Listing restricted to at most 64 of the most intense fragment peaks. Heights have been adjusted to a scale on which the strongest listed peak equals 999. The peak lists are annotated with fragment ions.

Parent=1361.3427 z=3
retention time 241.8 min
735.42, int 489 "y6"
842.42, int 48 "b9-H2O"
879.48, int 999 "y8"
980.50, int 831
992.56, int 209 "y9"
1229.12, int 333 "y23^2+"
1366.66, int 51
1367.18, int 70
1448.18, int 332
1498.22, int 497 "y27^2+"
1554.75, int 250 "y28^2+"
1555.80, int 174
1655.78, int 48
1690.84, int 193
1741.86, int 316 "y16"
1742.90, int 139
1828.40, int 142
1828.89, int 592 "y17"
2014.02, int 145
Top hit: LISATDTASLITYC(cam)NPEFAAISGYSEAELIGSPHNLVR at M+1
Confidence in the match: 50%
Not ruled out: LISATDTASLITYC(cam)N(deam)PEFAAISGYSEAELIGSPHNLVR, 10%
A deamidated peptide is hard to tell from a heavier isotope of the unmodified one.
Precursor neutral mass: 4081.006 Da (M+1 peak)

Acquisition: The sample derives from Pseudomonas putida KT2440. The sample: strain: PaW85 (KT2440 isogenic); material: whole cells; genotype: truA deletion; medium: M9 glucose + casamino acids; time: mid-log phase. Cleavage enzyme: trypsin. MS instrument: LTQ Orbitrap XL.